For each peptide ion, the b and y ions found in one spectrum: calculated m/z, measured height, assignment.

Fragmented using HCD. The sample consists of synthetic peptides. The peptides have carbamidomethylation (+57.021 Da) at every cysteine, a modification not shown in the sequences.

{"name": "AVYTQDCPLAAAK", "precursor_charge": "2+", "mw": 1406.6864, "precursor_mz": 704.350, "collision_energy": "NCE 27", "mzs": [147.113,171.113,218.150,289.187,334.176,360.224,365.699,435.224,473.308,487.242,537.766,563.282,570.361,619.298,668.832,678.309,730.392,838.340,845.419,973.477,1048.477,1074.525,1119.514,1190.551,1237.588], "intensities": [0.19,0.58,0.36,0.41,0.35,0.29,0.01,0.23,0.03,0.30,0.41,0.05,0.53,0.61,0.03,0.05,0.51,0.03,1.00,0.70,0.01,0.86,0.03,0.02,0.43], "annotation": ["y1","b2","y2","y3","b3","y4","y7 2+","b4","y5","y9 2+","y10 2+","b5","y6","y11 2+","y12 2+","b6","y7","b7","y8","y9","b9","y10","b10","b11","y11"]}

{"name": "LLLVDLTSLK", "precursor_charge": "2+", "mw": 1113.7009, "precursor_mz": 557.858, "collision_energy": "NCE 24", "mzs": [147.113,227.175,340.259,347.229,439.328,444.774,448.277,501.316,554.355,561.361,676.388,775.456,888.540,1001.624], "intensities": [0.02,0.76,0.49,0.02,0.18,0.14,0.04,0.13,0.02,0.06,1.00,0.58,0.94,0.09], "annotation": ["y1","b2","b3","y3","b4","y8 2+","y4","y9 2+","b5","y5","y6","y7","y8","y9"]}

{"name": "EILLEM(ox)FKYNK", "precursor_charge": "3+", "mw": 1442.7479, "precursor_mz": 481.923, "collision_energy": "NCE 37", "mzs": [147.113,243.134,261.156,350.195,356.218,423.713,424.219,488.234,544.776,552.314,601.318,699.382,846.418,975.460,1088.544], "intensities": [0.68,0.85,0.62,0.04,0.20,0.28,1.00,0.44,0.39,0.44,0.04,0.70,0.42,0.36,0.04], "annotation": ["y1","b2","y2","y5 2+","b3","y6 2+","y3","y7 2+","y8 2+","y4","y9 2+","y5","y6","y7","y8"]}

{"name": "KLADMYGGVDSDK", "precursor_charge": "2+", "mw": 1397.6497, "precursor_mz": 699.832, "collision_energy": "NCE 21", "mzs": [147.113,242.186,262.140,313.223,349.172,428.250,464.199,559.291,620.289,635.785,677.310,722.354,840.373,935.466,971.414,1050.492,1086.441,1137.525,1157.478,1252.551,1270.562], "intensities": [0.31,0.26,0.07,0.08,0.64,0.71,0.19,0.15,0.08,0.04,0.42,0.31,0.47,0.19,0.72,0.46,0.38,0.07,1.00,0.31,0.72], "annotation": ["y1","b2","y2","b3","y3","b4","y4","b5","y6","y12 2+","y7","b6","y8","b9","y9","b10","y10","b11","y11","b12","y12"]}

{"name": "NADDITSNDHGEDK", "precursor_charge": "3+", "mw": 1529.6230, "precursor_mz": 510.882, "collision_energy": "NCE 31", "mzs": [147.113,186.087,262.140,293.135,301.114,350.648,391.182,407.670,416.141,448.204,451.186,501.710,558.252,585.263,615.765,673.279,700.290,708.797,717.305,814.333,901.365,1002.412,1115.496], "intensities": [0.23,0.37,0.24,0.04,0.04,0.02,0.02,0.08,0.04,0.21,0.33,1.00,0.26,0.22,0.28,0.42,0.17,0.35,0.04,0.19,0.41,0.60,0.03], "annotation": ["y1","b2","y2","y5 2+","b3","y6 2+","y3","y7 2+","b4","y4","y8 2+","y9 2+","y10 2+","y5","y11 2+","y12 2+","y6","y13 2+","b7","y7","y8","y9","y10"]}

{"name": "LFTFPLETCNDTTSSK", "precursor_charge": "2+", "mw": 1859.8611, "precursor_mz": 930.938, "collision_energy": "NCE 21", "mzs": [147.113,234.145,261.160,321.177,362.207,422.225,509.276,523.272,606.329,638.299,676.804,719.413,750.338,752.342,800.862,848.455,874.396,912.373,949.503,1013.420,1142.463,1255.547,1352.600,1499.668,1600.716], "intensities": [0.02,0.03,0.15,0.05,0.28,0.03,0.20,0.04,0.04,0.02,0.65,0.05,0.39,0.03,0.36,0.08,0.06,0.09,0.03,0.24,0.13,0.07,1.00,0.07,0.03], "annotation": ["y1","y2","b2","y3","b3","y4","b4","y5","b5","y6","y12 2+","b6","y13 2+","y7","y14 2+","b7","y15 2+","y8","b8","y9","y10","y11","y12","y13","y14"]}

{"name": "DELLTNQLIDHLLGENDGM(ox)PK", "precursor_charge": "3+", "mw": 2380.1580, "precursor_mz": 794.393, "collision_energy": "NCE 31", "mzs": [147.113,244.166,245.077,358.161,448.222,471.245,563.249,572.293,613.795,646.828,671.309,677.292,727.851,784.393,814.394,848.422,863.356,905.444,955.967,976.440,1012.510,1069.052,1089.525,1226.583,1341.610], "intensities": [0.07,0.19,1.00,0.55,0.15,0.09,0.05,0.02,0.02,0.02,0.02,0.05,0.09,0.09,0.02,0.07,0.29,0.19,0.65,0.12,0.40,0.11,0.07,0.06,0.05], "annotation": ["y1","y2","b2","b3","y4","b4","y5","b5","y11 2+","b11 2+","y12 2+","y6","y13 2+","y14 2+","b7","y15 2+","y8","y16 2+","y17 2+","y9","y18 2+","y19 2+","y10","y11","y12"]}

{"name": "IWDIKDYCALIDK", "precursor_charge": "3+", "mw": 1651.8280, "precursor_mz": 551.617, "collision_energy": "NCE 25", "mzs": [147.113,262.140,300.171,375.224,415.198,488.308,559.345,563.284,619.826,677.340,719.376,770.379,882.439,997.466,1125.561], "intensities": [0.05,0.05,0.16,0.04,0.04,0.03,0.06,0.11,0.22,1.00,0.02,0.92,0.02,0.08,0.03], "annotation": ["y1","y2","b2","y3","b3","y4","y5","y9 2+","y10 2+","y11 2+","y6","y12 2+","y7","y8","y9"]}

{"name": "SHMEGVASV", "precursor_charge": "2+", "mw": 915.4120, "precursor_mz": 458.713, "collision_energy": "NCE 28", "mzs": [118.086,205.118,225.098,276.155,321.139,356.139,356.658,400.174,485.181,542.203,641.271,712.308,799.340], "intensities": [0.55,1.00,0.29,0.09,0.03,0.20,0.05,0.07,0.17,0.37,0.97,0.88,0.28], "annotation": ["y1","y2","b2","y3","b6 2+","b3","b7 2+","b8 2+","b4","b5","b6","b7","b8"]}

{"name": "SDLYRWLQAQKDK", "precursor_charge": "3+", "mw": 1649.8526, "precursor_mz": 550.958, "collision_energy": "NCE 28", "mzs": [147.113,203.066,262.140,316.150,390.235,411.201,518.293,586.830,589.330,668.362,717.389,724.904,752.881,782.418,821.394,934.478], "intensities": [0.39,0.39,0.06,0.11,0.11,0.11,0.17,0.22,0.39,0.94,0.33,1.00,0.22,0.28,0.17,0.17], "annotation": ["y1","b2","y2","b3","y3","b6 2+","y4","y9 2+","y5","y10 2+","y6","y11 2+","b12 2+","y12 2+","b6","b7"]}

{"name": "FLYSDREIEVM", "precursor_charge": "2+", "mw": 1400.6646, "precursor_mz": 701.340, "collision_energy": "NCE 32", "mzs": [150.058,249.127,261.160,456.217,776.397,891.424,911.426,978.456,1024.510,1141.519,1153.552,1252.621], "intensities": [0.40,0.22,0.33,0.06,0.07,0.07,0.14,0.37,0.17,0.90,1.00,0.09], "annotation": ["y1","y2","b2","b7 2+","y6","y7","b7","y8","b8","y9","b9","b10"]}